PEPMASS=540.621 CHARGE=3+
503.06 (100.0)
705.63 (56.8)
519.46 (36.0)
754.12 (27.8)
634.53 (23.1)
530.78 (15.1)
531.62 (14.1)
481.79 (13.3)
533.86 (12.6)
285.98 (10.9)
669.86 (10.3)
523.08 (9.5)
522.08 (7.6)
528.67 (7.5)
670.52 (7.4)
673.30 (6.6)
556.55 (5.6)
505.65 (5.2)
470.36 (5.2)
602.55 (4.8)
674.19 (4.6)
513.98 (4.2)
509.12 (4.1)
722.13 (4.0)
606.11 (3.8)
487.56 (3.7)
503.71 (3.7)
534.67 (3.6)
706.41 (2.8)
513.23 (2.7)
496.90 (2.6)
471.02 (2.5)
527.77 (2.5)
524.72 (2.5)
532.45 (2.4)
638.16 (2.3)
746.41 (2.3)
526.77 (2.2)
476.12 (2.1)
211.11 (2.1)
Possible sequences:
1. LPAAGVGDM[Oxidation]VMATVKK[Oxidation] | 0.60
2. LPAAGVGDMVM[Oxidation]ATVKK[Oxidation] | 0.40
The site of the modification is ambiguous.
Protein's organism: Homo sapiens
Observed mass: 1618.841 Da
Annotated peaks for the first candidate:
503.06 (100.0) <y15^3>
705.63 (56.8) <y14^2>
519.46 (36.0) <none>
754.12 (27.8) <y15^2>
634.53 (23.1) <y12^2>
530.78 (15.1) <none>
531.62 (14.1) <none>
481.79 (13.3) <none>
533.86 (12.6) <none>
285.98 (10.9) <none>
669.86 (10.3) <y13^2>
523.08 (9.5) <none>
522.08 (7.6) <none>
528.67 (7.5) <none>
670.52 (7.4) <none>
673.30 (6.6) <none>
556.55 (5.6) <none>
505.65 (5.2) <none>
470.36 (5.2) <y8^2>
602.55 (4.8) <none>
674.19 (4.6) <none>
513.98 (4.2) <none>
509.12 (4.1) <none>
722.13 (4.0) <none>
606.11 (3.8) <none>
487.56 (3.7) <none>
503.71 (3.7) <none>
534.67 (3.6) <none>
706.41 (2.8) <none>
513.23 (2.7) <none>
496.90 (2.6) <none>
471.02 (2.5) <none>
527.77 (2.5) <y9^2>
524.72 (2.5) <none>
532.45 (2.4) <none>
638.16 (2.3) <none>
746.41 (2.3) <none>
526.77 (2.2) <none>
476.12 (2.1) <none>
211.11 (2.1) <b2>

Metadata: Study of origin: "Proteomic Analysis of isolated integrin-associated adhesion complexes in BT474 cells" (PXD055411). Taxonomy: Homo sapiens. Experimental condition: strain: BT474; material: isolated integrin-associated adhesion complexes. Run on LTQ FT. MS2 resolution: low (0.5 m/z tolerance).